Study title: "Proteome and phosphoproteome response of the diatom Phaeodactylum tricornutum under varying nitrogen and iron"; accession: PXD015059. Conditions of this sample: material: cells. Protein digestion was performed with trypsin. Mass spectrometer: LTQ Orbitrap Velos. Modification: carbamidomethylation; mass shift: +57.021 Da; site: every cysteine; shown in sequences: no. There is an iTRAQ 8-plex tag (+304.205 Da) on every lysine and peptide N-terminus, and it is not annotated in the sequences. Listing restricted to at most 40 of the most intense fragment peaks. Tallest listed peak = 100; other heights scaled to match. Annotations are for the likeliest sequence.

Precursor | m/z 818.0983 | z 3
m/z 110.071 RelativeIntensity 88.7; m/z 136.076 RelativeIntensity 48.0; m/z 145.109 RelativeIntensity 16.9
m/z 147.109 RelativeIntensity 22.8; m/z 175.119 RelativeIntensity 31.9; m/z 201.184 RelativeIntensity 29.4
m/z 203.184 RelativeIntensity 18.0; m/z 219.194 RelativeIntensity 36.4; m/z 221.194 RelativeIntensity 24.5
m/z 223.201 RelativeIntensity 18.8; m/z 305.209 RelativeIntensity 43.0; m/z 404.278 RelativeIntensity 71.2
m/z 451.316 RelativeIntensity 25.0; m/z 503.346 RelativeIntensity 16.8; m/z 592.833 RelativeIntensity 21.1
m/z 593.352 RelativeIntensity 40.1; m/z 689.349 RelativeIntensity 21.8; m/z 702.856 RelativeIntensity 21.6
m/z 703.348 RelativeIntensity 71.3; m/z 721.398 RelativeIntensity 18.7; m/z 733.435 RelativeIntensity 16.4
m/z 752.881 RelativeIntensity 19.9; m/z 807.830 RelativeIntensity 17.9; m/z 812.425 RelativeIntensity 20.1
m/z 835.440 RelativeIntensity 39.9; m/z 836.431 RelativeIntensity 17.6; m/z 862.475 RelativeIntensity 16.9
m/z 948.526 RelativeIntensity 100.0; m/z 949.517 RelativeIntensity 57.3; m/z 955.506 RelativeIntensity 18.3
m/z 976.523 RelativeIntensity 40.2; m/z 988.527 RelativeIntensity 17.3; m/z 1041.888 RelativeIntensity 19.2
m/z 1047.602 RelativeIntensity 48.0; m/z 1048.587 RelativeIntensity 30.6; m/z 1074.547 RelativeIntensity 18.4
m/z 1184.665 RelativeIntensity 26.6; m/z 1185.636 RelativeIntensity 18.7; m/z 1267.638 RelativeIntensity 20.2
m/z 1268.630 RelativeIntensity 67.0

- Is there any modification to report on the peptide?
  Yes. Present: deamidation on Q2.

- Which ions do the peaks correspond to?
    175.119 y1
  721.398 y6
  835.440 y7
  948.526 y8
  1047.602 y9
  592.833 y10^2
  404.278 b1
  733.435 b4
  862.475 b5
  976.523 b6
  1268.630 b8
  703.348 b9^2
  752.881 b10^2
  812.425 prec-NH3^3
  110.071 Imm-H
  136.076 Imm-Y

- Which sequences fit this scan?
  {"VQ[+0.9840]TVENYEHVLNTFAQVR": "95%"}

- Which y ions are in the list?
  y1, y6, y7, y8, y9 and y10.